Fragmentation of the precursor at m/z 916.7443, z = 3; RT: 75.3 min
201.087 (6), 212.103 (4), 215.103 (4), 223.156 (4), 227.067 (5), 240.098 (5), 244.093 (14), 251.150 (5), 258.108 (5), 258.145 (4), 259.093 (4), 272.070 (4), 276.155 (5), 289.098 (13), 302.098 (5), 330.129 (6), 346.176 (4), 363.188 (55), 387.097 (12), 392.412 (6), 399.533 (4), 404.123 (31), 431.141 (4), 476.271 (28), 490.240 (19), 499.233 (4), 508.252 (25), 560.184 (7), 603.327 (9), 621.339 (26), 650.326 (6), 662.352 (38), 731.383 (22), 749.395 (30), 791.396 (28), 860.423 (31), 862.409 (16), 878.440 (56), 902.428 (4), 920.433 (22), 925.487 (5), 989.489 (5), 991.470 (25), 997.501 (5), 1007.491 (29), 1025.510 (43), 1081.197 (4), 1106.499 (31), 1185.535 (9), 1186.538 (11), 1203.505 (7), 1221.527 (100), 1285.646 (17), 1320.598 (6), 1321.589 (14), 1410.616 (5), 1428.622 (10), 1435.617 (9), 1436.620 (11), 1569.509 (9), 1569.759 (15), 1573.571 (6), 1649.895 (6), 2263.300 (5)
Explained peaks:
276.155,y2
363.188,y3
476.271,y4
662.352,y5
791.396,y6
920.433,y7
991.470,y8
1106.499,y9
1221.527,y10
1320.598,y11
1435.617,y12
258.108,b2
508.252,b4
621.339,b5
749.395,b6
878.440,b7
1025.510,b8
1185.535,b9
1428.622,b11
258.145,y2-H2O
902.428,y7-H2O
240.098,b2-H2O
490.240,b4-H2O
603.327,b5-H2O
731.383,b6-H2O
860.423,b7-H2O
1007.491,b8-H2O
1410.616,b11-H2O
201.087,AE internal
215.103,DV internal
223.156,LH-CO internal
244.093,QD internal
251.150,LH internal
259.093,EE internal
289.098,C(cam)Q internal
302.098,DDA internal
330.129,DVD internal
404.123,C(cam)QD internal
431.141,DDAE internal
1186.538,b9+i
1436.620,y12+i
Matches: {"EQLHLQEFC(cam)QDVDDAEEWLSEK": "near certain"}
Formula: C118H174N30O44S; Monoisotopic mass: 2747.2021 Da; Precursor mass error: +3.3 ppm; Matched intensity: 82%; Bond coverage: 18 of 21; Protein match: Spectrin beta chain (A0A3Q0KNV9); Residues: 1278-1299; Species: Schistosoma mansoni; Precursor neutral mass: 2747.211 Da; Stretches of unproven order: E1-Q2, L3-H4, E21-K22

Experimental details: Species of origin: Schistosoma mansoni. The sample: material: esophageal fragment; time: adult, 45 days after mouse infection. Digestion: trypsin.